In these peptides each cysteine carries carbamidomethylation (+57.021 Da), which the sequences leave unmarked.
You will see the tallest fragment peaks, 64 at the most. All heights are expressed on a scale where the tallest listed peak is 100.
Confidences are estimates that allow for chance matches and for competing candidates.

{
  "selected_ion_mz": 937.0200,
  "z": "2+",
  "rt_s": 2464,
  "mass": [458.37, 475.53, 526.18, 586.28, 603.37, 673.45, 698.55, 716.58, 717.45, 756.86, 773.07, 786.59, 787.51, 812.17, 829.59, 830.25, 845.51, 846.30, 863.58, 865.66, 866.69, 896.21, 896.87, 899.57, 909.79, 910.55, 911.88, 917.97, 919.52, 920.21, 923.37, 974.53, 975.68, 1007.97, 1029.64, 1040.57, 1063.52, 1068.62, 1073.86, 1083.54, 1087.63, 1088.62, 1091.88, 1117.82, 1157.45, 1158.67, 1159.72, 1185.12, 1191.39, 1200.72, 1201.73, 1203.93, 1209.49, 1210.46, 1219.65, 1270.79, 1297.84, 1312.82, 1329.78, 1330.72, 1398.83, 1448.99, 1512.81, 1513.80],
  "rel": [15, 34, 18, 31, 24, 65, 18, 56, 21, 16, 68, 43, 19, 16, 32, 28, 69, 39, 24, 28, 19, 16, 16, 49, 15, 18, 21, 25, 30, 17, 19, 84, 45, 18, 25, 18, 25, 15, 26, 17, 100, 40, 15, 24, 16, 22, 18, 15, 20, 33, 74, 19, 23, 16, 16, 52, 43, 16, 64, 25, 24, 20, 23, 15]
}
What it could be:
1. SGALSKEILEELQLNTK [0.99]
PTMs: none
Calculated mass: 1872.0204 Da
Error: +2.7 ppm
Share of listed intensity explained: 50%
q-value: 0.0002
Precursor neutral mass: 1872.025 Da
Stretches of unproven order: S1-A3, S5-K6, L14-K17
Assignments: y9+ = 1087.63, y8+ = 974.53, y7+ = 845.51, y13++ = 773.07, b7+ = 673.45, y11+ = 1329.78, y6+ = 716.58, b12+ = 1270.79, b9+ = 899.57, y8+ M+1 = 975.68, b8+ = 786.59, y9+ M+1 = 1088.62, y4+ = 475.53, y10+ = 1200.72, y14++ = 829.59, y11+ M+1 = 1330.72, b13+ = 1398.83, y5+ = 603.37, y6+ M+1 = 717.45, b8+ M+1 = 787.51, y4-NH3+ = 458.37

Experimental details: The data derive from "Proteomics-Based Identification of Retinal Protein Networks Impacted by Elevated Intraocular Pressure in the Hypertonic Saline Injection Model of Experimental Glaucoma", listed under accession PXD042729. The analysed material came from Rattus norvegicus. The study asks how elevated intraocular pressure changes the retina proteome in a rat model of glaucoma. Ocular hypertension was induced in male retired breeder Brown Norway rats by hypertonic saline injection into an episcleral vein, and retinae were collected three weeks later. These were compared with normotensive control retinae by label-free shotgun proteomics, with selected proteins verified by targeted PRM. Enzyme used for proteolysis: trypsin. Spectra were acquired on LTQ Orbitrap Velos. Fragment masses are of low resolution, good to about 0.5 m/z.